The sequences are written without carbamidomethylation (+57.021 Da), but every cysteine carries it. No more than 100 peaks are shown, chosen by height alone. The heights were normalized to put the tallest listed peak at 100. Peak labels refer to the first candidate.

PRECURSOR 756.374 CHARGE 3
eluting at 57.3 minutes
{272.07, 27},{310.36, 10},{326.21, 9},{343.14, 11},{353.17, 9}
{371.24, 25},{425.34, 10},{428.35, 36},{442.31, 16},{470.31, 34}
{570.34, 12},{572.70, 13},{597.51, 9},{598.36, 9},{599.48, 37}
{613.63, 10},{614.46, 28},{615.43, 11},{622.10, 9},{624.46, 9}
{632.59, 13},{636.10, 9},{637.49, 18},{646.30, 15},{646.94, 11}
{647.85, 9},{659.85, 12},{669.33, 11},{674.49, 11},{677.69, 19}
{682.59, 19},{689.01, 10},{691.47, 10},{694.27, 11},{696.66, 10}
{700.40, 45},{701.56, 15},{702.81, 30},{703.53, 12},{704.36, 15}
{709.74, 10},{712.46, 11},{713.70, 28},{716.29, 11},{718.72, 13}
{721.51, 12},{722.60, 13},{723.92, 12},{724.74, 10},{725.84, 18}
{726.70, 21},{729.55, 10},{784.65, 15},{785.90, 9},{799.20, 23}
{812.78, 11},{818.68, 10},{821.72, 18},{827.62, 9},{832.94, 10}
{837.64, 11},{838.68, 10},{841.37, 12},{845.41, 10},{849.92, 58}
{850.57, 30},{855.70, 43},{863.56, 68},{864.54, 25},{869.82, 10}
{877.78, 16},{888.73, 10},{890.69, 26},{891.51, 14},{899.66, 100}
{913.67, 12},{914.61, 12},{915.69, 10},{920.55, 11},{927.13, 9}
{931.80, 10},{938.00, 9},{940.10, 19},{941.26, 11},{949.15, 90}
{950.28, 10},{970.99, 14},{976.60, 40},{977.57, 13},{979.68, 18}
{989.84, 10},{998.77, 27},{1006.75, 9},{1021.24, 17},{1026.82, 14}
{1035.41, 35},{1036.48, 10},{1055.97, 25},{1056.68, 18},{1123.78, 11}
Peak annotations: none
Proposed peptides: no peptide assigned
Precursor neutral mass: 2266.100 Da

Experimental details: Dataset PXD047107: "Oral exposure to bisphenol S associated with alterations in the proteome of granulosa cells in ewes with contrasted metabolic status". Organism: Ovis aries. Enzyme used for proteolysis: trypsin. Acquisition was done on LTQ Orbitrap Velos. Fragments were measured at unit resolution, so match them within 0.5 m/z.